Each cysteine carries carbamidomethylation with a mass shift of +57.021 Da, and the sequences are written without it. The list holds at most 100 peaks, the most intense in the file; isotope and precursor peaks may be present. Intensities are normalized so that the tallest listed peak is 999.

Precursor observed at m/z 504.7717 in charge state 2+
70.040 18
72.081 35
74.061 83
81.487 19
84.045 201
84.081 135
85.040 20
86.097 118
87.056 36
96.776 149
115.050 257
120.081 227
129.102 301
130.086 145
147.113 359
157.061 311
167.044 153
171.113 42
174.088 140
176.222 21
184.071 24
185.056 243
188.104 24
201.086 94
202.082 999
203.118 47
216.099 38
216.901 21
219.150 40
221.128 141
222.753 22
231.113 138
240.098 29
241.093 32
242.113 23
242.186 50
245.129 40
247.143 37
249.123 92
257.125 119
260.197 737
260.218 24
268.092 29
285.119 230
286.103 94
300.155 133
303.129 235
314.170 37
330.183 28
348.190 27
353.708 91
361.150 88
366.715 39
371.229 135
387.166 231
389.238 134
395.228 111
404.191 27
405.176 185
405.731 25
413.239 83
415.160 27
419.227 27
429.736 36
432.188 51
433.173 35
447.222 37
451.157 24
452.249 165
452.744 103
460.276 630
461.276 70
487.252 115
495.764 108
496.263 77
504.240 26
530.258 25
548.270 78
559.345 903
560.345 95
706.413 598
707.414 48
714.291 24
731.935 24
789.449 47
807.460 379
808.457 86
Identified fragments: [(147.113, "y1 +K"), (260.197, "y2 +L"), (389.238, "y3 +E"), (460.276, "y4 +A"), (559.345, "y5 +V"), (706.413, "y6 +F"), (353.708, "y6^2+"), (807.460, "y7 +T"), (202.082, "b2 +SN"), (303.129, "b3 +T"), (129.102, "y1-H2O"), (130.086, "y1-NH3"), (242.186, "y2-H2O"), (371.229, "y3-H2O"), (789.449, "y7-H2O"), (395.228, "y7-H2O^2+"), (452.249, "y8-H2O^2+"), (452.744, "y8-NH3^2+"), (184.071, "b2-H2O"), (185.056, "b2-NH3"), (285.119, "b3-H2O"), (286.103, "b3-NH3"), (432.188, "b4-H2O"), (433.173, "b4-NH3"), (174.088, "a2"), (495.764, "prec-H2O^2+"), (171.113, "internal VA"), (188.104, "internal NT-CO"), (201.086, "internal AE"), (216.099, "internal NT"), (219.150, "internal FV-CO"), (221.128, "internal TF-CO"), (231.113, "internal TF-H2O"), (247.143, "internal FV"), (249.123, "internal TF"), (300.155, "internal VAE"), (314.170, "internal AEL"), (330.183, "internal TFV-H2O"), (348.190, "internal TFV"), (413.239, "internal VAEL"), (419.227, "internal TFVA"), (447.222, "internal FVAE"), (72.081, "immonium V"), (74.061, "immonium T"), (84.045, "immonium E-H2O"), (84.081, "immonium K-NH3"), (86.097, "immonium L/I"), (87.056, "immonium N"), (120.081, "immonium F"), (461.276, "y4 M+1"), (496.263, "prec-H2O^2+ M+1"), (560.345, "y5 M+1"), (707.414, "y6 M+1"), (808.457, "y7 M+1")]
Best candidate: SNTFVAELK, probability 99%
Mods: none
Molecular formula: C45H73N11O15
Monoisotopic mass: 1007.5288 Da
Precursor mass error: +0.1 ppm
Share of listed intensity explained: 80%
Bond coverage: 7 of 8
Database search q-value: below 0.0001
Protein match: Malate dehydrogenase (mdh, P61891)
Position in protein: 154-162
Protein's organism: Escherichia coli

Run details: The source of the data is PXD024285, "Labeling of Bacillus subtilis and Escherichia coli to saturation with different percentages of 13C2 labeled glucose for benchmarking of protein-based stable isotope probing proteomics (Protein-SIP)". Organisms in this study: Escherichia coli and Bacillus subtilis subsp. subtilis 6051-HGW. Benchmark for protein-based stable isotope probing: Escherichia coli and Bacillus subtilis pure cultures were grown to saturation labeling with glucose in which 0 to 10% was replaced by single-carbon labeled 13C2 glucose (eight levels, triplicate cultures). Proteomes were measured to test algorithms estimating 13C content of peptides. Recorded for this sample: strain: K12; material: cells; medium: M9 minimal medium with glucose; treatment: glucose-2-13C labeling; dose: 0% 13C2 glucose (natural abundance). Protease for the digest: trypsin. Setup: Q Exactive Plus, HCD.